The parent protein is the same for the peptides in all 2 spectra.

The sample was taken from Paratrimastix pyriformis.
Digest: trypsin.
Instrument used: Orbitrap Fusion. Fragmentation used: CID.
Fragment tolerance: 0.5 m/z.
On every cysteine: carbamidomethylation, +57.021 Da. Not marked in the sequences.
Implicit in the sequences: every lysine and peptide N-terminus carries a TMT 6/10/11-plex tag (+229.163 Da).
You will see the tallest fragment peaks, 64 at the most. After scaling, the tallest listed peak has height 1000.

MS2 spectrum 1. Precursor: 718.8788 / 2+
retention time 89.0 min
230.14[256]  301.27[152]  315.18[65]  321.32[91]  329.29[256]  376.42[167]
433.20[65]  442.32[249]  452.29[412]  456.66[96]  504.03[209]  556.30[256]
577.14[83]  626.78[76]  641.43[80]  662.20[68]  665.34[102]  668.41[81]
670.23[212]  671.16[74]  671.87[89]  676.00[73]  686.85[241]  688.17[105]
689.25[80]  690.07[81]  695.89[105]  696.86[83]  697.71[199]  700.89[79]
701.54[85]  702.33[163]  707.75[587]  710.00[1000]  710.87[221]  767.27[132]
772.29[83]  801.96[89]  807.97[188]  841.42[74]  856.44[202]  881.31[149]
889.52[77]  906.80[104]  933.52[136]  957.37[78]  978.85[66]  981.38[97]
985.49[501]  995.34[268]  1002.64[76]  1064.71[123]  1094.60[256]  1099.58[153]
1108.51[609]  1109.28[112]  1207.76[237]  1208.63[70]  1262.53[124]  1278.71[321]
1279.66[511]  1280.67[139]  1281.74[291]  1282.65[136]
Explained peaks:
mz,ion
301.27,a1
329.29,b1
442.32,b2
452.29,y3
556.30,b3
710.00,precursor-H2O++
767.27,y5
856.44,b5
881.31,y6
985.49,b6
995.34,y7
1099.58,b7
1108.51,y8
1262.53,b8
Rank 1: VLNNWENYR - secure

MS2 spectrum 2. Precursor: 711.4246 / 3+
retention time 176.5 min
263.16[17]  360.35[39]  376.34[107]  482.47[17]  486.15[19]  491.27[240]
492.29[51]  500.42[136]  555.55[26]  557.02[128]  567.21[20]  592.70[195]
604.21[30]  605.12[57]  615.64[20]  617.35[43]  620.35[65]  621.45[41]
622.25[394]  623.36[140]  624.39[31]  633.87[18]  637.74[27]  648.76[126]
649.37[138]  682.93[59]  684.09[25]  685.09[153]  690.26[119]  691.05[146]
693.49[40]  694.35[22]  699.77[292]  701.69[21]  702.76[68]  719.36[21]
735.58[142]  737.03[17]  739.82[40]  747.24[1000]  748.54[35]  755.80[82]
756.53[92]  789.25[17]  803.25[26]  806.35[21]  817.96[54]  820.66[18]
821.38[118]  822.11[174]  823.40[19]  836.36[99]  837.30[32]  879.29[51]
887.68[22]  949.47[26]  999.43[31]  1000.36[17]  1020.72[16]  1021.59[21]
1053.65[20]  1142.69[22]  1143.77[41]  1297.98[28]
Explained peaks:
mz,ion
376.34,y1
491.27,y2
492.29,y2 M+1
500.42,b8++
557.02,b9++
592.70,b10++
604.21,y3-H2O
622.25,y3
623.36,y3 M+1
649.37,b11++
690.26,b12-H2O++
699.77,b12++
735.58,y4
747.24,b13-H2O++
755.80,b13++
821.38,b14++
822.11,y14++
836.36,y5
837.30,y5 M+1
949.47,y6
999.43,b8
1000.36,b8 M+1
Rank 1: FLPGVANAIAITIMDK - secure

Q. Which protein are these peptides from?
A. Transmembrane protein 16H (PAPYR_3240, A0ABQ8UP45).

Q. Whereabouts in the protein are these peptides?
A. FLPGVANAIAITIMDK (635-650), VLNNWENYR (658-666).

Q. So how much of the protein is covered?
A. 25 of 1027 residues; coverage 2%.